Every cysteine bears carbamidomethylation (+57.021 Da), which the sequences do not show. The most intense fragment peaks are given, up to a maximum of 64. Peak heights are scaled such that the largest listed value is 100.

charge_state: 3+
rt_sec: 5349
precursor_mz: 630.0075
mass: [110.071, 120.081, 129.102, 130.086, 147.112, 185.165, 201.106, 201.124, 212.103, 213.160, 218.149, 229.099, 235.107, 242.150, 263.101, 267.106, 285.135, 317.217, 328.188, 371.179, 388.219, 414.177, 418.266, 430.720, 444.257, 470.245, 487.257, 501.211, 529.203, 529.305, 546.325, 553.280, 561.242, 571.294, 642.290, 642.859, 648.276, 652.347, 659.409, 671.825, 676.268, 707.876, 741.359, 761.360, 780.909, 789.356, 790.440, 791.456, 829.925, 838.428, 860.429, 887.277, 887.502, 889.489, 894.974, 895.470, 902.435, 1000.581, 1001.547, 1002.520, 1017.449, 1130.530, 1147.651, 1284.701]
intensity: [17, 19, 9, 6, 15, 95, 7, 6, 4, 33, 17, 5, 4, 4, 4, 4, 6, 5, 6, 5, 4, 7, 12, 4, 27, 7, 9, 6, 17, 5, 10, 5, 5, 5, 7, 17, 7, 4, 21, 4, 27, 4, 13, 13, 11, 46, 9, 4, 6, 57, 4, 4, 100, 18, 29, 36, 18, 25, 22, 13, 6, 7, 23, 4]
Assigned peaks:
imm H: 110.071
imm F: 120.081
y1-H2O: 129.102
y1-NH3: 130.086
y1: 147.112
a2: 185.165
PM-CO internal: 201.106
y2-NH3: 201.124
b2: 213.160
y2: 218.149
PM internal: 229.099
DF-CO internal: 235.107
LQ internal: 242.150
DF internal: 263.101
HF internal: 285.135
y3: 317.217
b3: 328.188
b6 2+: 371.179
FEH internal: 414.177
y4: 418.266
y8 2+: 444.257
PMLQ internal: 470.245
DFEH internal: 529.203
y5-NH3: 529.305
y5: 546.325
FEHF internal: 561.242
PMLQT internal: 571.294
y11 2+: 642.859
y6: 659.409
b6: 741.359
y13 2+: 780.909
y7: 790.440
y14-NH3 2+: 829.925
y14 2+: 838.428
y8: 887.502
y15 2+: 894.974
y15 2+ 13C: 895.470
y9: 1000.581
y10: 1147.651
y11: 1284.701
Proposed sequence: VLDFEHFLPMLQTVAK
Est. probability: 99%
Elemental formula: C89H138N20O23S
Calculated monoisotopic mass: 1886.9964 Da
Precursor error: +2.2 ppm
Explained intensity: 74%
Cleavages seen: 14 of 15
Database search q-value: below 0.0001
Source protein: Myosin light polypeptide 6 (Myl6, Q60605)
Residues: 64-79
Protein's organism: Mus musculus
Precursor neutral mass: 1887.001 Da
Order not shown by the fragments: F4-E5

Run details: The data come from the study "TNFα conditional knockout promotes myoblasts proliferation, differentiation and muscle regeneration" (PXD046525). Sample organism: Mus musculus. Sample details: material: primary myoblasts; genotype: floxed control (Tnf flox); time: 2 days differentiation; extract: nuclear protein fraction. Proteins were cut into peptides with trypsin. The instrument was Orbitrap Exploris 480, and the fragmentation method was HCD.